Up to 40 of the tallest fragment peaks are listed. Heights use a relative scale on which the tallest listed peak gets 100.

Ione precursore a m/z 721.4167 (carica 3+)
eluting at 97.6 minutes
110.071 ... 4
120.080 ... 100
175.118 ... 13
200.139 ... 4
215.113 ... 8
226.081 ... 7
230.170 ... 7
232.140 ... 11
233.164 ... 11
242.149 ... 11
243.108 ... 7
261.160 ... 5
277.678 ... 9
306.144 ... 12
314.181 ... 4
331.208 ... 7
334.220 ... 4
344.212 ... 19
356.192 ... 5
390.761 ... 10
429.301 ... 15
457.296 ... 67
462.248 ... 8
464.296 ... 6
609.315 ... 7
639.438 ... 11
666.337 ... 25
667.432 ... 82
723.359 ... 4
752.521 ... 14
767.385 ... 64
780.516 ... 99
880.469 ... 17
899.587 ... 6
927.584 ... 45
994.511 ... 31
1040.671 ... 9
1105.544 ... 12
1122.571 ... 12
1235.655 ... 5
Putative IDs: {"(tmt)-NIPLLFLQNITGFMVGR": "almost certain"}
Molecular formula: C98[13C]4H165N24[15N]O24S
Theoretical neutral mass: 2161.2285 Da
Mass error: -0.1 ppm
Cleavages seen: 15 of 16
Precursor neutral mass: 2161.228 Da
Order taken from the database: P3-L4
Identified fragments:
- 120.08: imm(F)
- 175.12: y1+
- 215.11: y2-NH3+
- 230.17: tag ion
- 232.14: y2+
- 233.16: int. LF-CO
- 242.15: int. LQ
- 243.11: int. QN
- 261.16: int. LF
- 306.14: int. TGF
- 314.18: y3-NH3+
- 331.21: y3+
- 344.21: b1+
- 356.19: int. LQN
- 429.30: a2+
- 457.30: b2+
- 462.25: y4+
- 609.32: y5+
- 639.44: a4+
- 666.34: y6+
- 667.43: b4+
- 752.52: a5+
- 767.39: y7+
- 780.52: b5+
- 880.47: y8+
- 899.59: a6+
- 927.58: b6+
- 994.51: y9+
- 1040.67: b7+
- 1105.54: y10-NH3+
- 1122.57: y10+
- 1235.66: y11+

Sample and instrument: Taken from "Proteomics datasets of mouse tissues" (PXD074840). Species: Mus musculus. The sample: strain: C57BL/6N; sex: male and female mixed in TMT set. Proteins were subjected to digestion with trypsin. Instrument: Orbitrap Exploris 240 (fragmentation by HCD).